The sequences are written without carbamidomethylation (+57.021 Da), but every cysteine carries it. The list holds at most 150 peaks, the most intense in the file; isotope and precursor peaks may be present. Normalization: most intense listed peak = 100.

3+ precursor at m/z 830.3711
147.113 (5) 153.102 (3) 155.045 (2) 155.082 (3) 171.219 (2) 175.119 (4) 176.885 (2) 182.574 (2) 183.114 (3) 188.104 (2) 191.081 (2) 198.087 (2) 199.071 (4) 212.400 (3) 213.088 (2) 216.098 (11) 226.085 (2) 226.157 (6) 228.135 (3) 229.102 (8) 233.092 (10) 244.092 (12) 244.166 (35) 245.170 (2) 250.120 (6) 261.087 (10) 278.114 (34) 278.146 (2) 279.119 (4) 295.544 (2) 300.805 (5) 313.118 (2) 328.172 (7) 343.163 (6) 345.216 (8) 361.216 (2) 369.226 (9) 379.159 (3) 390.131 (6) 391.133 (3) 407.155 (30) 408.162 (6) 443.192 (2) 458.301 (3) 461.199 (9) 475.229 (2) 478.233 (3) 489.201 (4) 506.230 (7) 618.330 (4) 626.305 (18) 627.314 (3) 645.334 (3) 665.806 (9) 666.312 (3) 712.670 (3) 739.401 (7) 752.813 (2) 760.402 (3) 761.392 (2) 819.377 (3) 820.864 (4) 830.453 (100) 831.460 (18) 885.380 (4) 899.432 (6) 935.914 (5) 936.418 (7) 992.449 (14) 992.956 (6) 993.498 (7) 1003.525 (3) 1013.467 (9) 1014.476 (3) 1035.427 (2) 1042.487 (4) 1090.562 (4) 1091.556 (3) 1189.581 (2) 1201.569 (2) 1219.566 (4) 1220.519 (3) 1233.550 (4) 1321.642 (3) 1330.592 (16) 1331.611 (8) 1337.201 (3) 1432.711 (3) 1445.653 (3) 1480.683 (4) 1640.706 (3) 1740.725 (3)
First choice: YNEVLTQ(deam)CCTESDKAACLTPK
Posterior probability: 0.99
Also possible: none close
Chemical formula: C102H165N27O39S3 | Share of listed intensity explained: 43% | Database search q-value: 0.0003 | Protein: Albumin (Alb, P02770) | Residues: 185-205 | Species: Rattus norvegicus
Fragment assignments: 147.113 -> y1, 216.098 -> int(NE-CO), 226.085 -> int(NE-H2O), 226.157 -> y2-H2O, 244.092 -> int(NE), 244.166 -> y2, 245.170 -> y2 M+1, 250.120 -> a2, 261.087 -> b2-NH3, 278.114 -> b2, 279.119 -> b2 M+1, 343.163 -> int(NEV), 345.216 -> y3, 379.159 -> a3, 390.131 -> b3-NH3, 391.133 -> b3-NH3 M+1, 407.155 -> b3, 408.162 -> b3 M+1, 458.301 -> y4, 478.233 -> a4, 489.201 -> b4-NH3, 506.230 -> b4, 618.330 -> y5, 760.402 -> y7, 820.864 -> y14^2, 885.380 -> y15^2, 935.914 -> y16^2, 936.418 -> y16^2 M+1, 992.449 -> y17^2, 992.956 -> y17^2 M+1, 1003.525 -> y9, 1090.562 -> y10, 1091.556 -> y10 M+1, 1480.683 -> y13, 1640.706 -> y14

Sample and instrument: The sample originates from Rattus norvegicus. Sample conditions: strain: Sprague-Dawley; material: liver; treatment: disulfiram; dose: 100 mg/kg body weight; medium: standard diet; time: 12 weeks. Digested with trypsin. For these measurements the instrument was Q Exactive and fragmentation was done by HCD.